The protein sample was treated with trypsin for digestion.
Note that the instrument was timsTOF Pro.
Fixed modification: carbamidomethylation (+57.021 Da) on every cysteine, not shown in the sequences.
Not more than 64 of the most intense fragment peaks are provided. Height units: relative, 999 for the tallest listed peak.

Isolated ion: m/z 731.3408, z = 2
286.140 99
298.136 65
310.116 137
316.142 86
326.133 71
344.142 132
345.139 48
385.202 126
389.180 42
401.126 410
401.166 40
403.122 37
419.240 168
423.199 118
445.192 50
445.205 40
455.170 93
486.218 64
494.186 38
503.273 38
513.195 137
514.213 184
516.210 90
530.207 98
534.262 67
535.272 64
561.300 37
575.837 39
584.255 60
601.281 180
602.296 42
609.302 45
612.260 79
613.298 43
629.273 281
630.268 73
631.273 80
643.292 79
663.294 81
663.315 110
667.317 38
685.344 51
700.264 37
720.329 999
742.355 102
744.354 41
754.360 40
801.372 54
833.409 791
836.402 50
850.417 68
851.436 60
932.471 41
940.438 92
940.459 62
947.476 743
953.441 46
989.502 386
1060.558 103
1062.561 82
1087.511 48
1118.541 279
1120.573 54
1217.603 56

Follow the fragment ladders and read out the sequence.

Neutral precursor mass: 1460.667 Da, from m/z 731.3408 at charge 2+.

y ladder, starting at 19.018 for water plus a proton, read from the C-terminus:
y 419.240: +400.222 = an unresolved gap
y 534.262: +115.022 = D
y 663.315: +129.053 = E
y 720.329: +57.014 = G
y 833.409: +113.080 = L/I
y 932.471: +99.062 = V
y 989.502: +57.031 = G
y 1118.541: +129.039 = E
y 1217.603: +99.062 = V
MH+ exceeds the last y ion by 244.07, corresponding to possibly D + E, or M(+15.99) + P

b series, N-terminal residue first, counted from a proton (1.007):
b 344.142: +343.135 = an unresolved gap
b 530.207: +186.065 = possibly W, or A + D, or E + G
b 629.273: +99.066 = V
b 742.355: +113.082 = L/I

Together the steps give <244.07>VEGVLGED<400.222>, with each open stretch written as its mass. Read L as L or I.

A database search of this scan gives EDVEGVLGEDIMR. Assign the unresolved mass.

244.07 Da is ED, whose residues add up to 244.070.
400.222 Da is IMR, whose residues add up to 400.226.
The whole peptide comes to 1460.682 Da, against 1460.667 measured.

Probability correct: 99%
Fragment matches:
mz,ion
720.33,y6
833.41,y7
989.50,y9
629.27,b6
1118.54,y10
601.28,a6
419.24,y3
344.14,b3
385.20,int. VEGV
663.32,y5
742.36,b7
286.14,int. VEG
530.21,b5
455.17,b4-H2O
316.14,a3
326.13,b3-H2O
534.26,y4
1217.60,y11
609.30,y11^2
932.47,y8
401.17,int. DVEG